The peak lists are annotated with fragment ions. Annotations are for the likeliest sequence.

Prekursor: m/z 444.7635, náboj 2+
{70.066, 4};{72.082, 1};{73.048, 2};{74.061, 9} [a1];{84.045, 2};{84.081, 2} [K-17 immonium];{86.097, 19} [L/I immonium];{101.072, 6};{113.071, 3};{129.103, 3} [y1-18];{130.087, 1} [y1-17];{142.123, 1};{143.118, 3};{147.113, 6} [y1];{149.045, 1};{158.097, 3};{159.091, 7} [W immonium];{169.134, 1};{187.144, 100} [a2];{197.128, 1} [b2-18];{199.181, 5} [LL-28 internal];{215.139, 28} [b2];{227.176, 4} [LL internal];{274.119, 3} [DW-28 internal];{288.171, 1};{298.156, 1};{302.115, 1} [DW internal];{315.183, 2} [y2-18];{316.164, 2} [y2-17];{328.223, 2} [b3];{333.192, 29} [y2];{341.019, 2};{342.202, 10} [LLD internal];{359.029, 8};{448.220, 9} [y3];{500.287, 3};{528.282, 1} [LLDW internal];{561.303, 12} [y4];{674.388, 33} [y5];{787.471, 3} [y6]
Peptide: TLLLDWK, probability 99%
Mods: none | Elemental formula: C43H69N9O11 | Calculated monoisotopic mass: 887.5117 Da | Matched intensity: 87% | Protein: Tail fiber assembly protein (GPY51_08200, A0A6L9JI42) | Residues: 177-183 | Protein's organism: Photorhabdus laumondii | Measured neutral mass: 887.512 Da

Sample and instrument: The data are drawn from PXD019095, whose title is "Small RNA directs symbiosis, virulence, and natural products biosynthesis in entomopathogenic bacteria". The sample comes from Photorhabdus laumondii. Digested with trypsin. Instrument = Q Exactive.